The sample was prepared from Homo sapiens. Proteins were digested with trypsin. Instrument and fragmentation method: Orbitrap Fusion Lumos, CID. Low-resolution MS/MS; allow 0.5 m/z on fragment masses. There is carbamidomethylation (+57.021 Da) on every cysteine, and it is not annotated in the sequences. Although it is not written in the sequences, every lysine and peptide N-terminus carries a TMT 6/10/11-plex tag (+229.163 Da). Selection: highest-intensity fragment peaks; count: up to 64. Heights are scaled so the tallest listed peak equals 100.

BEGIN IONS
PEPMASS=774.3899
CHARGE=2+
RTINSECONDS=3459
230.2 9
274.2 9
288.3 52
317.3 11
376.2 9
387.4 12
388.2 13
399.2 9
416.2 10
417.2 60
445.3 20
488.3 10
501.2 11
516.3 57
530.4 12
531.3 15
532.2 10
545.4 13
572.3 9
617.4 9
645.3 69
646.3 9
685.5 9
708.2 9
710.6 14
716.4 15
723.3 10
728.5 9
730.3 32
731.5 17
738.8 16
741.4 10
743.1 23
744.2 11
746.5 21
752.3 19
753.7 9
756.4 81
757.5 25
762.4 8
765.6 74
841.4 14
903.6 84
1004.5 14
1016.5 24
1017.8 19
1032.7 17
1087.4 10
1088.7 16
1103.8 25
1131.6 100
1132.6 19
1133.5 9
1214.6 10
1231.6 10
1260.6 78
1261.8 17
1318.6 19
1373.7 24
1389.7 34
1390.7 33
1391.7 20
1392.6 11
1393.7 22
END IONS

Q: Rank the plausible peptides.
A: SQAEEEIDEIR
Chance of being right: 0.99
Next best: none close

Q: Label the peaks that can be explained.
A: 288.3 [y2], 317.3 [b1], 417.2 [y3], 445.3 [b2], 488.3 [a3], 516.3 [b3], 617.4 [a4], 645.3 [y5 or b4], 756.4 [b5-H2O], 757.5 [b5-H2O isotope], 765.6 [precursor-H2O++], 903.6 [y7], 1016.5 [b7], 1131.6 [b8], 1132.6 [b8 isotope], 1214.6 [y10-NH3], 1231.6 [y10], 1260.6 [b9], 1373.7 [b10]

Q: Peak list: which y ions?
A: y2, y3, y7 and y10.

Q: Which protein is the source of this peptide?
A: FK506-binding protein 15 (FKBP15, Q5T1M5), residues 755 to 765.

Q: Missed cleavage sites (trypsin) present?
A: Missed sites: 0.

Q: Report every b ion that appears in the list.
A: b1, b2, b3, b7, b8, b9 and b10.